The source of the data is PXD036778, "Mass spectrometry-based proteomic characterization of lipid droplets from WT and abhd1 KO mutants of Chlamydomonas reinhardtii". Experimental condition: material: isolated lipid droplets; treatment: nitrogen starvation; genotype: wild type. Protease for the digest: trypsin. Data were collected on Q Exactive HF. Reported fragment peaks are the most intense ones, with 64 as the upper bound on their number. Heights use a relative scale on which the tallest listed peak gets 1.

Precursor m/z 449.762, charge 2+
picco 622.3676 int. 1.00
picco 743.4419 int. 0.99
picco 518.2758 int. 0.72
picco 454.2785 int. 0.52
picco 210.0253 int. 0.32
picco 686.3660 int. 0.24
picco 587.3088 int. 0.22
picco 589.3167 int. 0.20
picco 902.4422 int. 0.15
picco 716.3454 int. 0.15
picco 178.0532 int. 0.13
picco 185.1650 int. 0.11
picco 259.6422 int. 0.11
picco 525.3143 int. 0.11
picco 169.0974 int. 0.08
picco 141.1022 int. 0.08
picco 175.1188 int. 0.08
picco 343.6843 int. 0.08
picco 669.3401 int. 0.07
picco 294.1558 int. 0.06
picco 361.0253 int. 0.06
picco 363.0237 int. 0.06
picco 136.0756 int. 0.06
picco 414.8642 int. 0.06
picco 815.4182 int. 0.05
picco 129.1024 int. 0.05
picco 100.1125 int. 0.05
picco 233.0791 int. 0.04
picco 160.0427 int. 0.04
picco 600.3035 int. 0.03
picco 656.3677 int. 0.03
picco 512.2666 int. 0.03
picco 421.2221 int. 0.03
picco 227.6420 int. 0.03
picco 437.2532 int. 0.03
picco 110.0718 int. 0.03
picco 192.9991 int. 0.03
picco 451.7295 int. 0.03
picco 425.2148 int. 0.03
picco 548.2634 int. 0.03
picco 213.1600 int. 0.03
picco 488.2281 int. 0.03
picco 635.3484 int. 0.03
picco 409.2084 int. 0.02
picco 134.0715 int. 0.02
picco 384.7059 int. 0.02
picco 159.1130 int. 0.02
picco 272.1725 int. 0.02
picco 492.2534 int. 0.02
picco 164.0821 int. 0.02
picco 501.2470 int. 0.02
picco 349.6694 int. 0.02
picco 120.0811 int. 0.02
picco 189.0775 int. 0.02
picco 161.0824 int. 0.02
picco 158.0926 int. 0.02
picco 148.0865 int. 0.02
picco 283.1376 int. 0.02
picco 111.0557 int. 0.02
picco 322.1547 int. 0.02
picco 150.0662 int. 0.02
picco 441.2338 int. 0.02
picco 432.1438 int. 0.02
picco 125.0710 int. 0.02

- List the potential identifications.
    VLPAPVM(ox)R | very strong, 99%

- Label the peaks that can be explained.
  175.12 y1, 322.15 y2, 421.22 y3, 518.28 y4, 259.64 y4²⁺, 589.32 y5, 686.37 y6, 343.68 y6²⁺, 213.16 b2, 158.09 y1-NH3, 454.28 y4-CH4SO, 501.25 y4-NH3, 227.64 y4-CH4SO²⁺, 525.31 y5-CH4SO, 622.37 y6-CH4SO, 669.34 y6-NH3, 185.17 a2